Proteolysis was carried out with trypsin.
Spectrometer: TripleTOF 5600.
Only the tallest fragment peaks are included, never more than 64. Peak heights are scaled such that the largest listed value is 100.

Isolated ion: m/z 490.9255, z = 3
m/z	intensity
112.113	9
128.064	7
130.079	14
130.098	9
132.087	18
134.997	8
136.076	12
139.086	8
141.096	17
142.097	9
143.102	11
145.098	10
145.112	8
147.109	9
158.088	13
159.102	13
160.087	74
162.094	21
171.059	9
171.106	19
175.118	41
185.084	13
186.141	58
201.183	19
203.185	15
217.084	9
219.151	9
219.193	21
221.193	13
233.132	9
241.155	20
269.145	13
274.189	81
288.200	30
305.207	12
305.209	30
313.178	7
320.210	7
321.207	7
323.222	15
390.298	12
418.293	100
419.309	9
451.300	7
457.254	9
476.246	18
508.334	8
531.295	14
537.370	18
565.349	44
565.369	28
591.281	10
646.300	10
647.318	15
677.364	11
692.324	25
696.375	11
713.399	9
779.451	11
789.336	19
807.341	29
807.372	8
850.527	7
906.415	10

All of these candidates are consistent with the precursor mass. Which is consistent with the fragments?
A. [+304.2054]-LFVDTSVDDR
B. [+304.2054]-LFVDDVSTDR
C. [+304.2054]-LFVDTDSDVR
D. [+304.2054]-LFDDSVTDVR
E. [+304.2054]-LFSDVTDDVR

The peptide is [+304.2054]-LFVDTDSDVR (C).

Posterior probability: 0.99
Annotated peaks:
* 175.118 = y1 +R
* 274.189 = y2 +V
* 476.246 = y4 +SD
* 591.281 = y5 +D
* 692.324 = y6 +T
* 807.341 = y7 +D
* 906.415 = y8 +V
* 418.293 = b1 +[+304.2054]-L
* 565.369 = b2 +F
* 779.451 = b4 +VD
* 789.336 = y7-H2O
* 390.298 = a1
* 537.370 = a2